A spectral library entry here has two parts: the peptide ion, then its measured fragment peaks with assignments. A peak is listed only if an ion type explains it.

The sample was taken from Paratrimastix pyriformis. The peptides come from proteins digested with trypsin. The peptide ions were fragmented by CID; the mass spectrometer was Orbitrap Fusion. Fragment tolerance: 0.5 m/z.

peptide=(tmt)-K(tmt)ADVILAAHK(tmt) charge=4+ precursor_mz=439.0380
[292.8,118][y3²⁺] [328.3,81][y4²⁺] [376.3,522][y1] [377.3,67][y1 iso1] [387.6,440][b3²⁺]
[460.1,105][b9³⁺] [493.6,533][b5²⁺] [513.4,254][y2] [514.4,89][y2 iso1] [550.1,611][b6²⁺]
[584.3,88][y3 or y9²⁺] [585.6,1000][b7²⁺] [621.2,739][b8²⁺] [655.5,43][y4]
How sure: 99%

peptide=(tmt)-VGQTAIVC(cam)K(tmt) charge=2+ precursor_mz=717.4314
[301.3,212][a1] [329.3,380][b1] [376.3,259][y1] [386.3,201][b2] [486.3,156][a3]
[514.3,439][b3] [536.3,765][y2] [537.3,50][y2 iso1] [587.5,90][a4] [615.3,434][b4]
[635.4,922][y3] [658.4,124][a5] [668.3,54][b5-H2O] [686.5,680][b5] [708.2,221][prec-H2O²⁺]
[748.5,490][y4] [771.6,101][a6] [799.5,801][b6] [819.5,555][y5] [870.6,44][a7]
[898.6,536][b7] [899.6,53][b7 iso1] [902.7,43][y6-H2O] [920.7,609][y6] [1048.7,141][y7]
[1058.7,172][b8] [1105.7,1000][y8] [1106.7,162][y8 iso1]
How sure: 99%

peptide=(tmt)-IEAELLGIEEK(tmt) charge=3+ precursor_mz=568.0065
[374.4,110][y4²⁺] [376.3,388][y1] [377.4,62][y1 iso1] [402.9,117][y5²⁺] [450.0,157][b6²⁺]
[459.3,41][y6²⁺] [478.3,238][b7²⁺] [487.4,58][y2-H2O] [505.4,428][y2] [506.4,107][y2 iso1]
[535.0,1000][b8²⁺] [562.2,218][prec-H2O³⁺] [599.4,301][b9²⁺] [634.3,456][y3] [635.3,143][y3 iso1]
[664.1,319][b10²⁺] [785.5,95][b5] [804.5,86][y5] [805.5,41][y5 iso1] [898.6,128][b6]
[899.6,75][b6 iso1] [955.6,195][b7] [1068.7,50][b8] [1069.7,40][b8 iso1]
How sure: 99%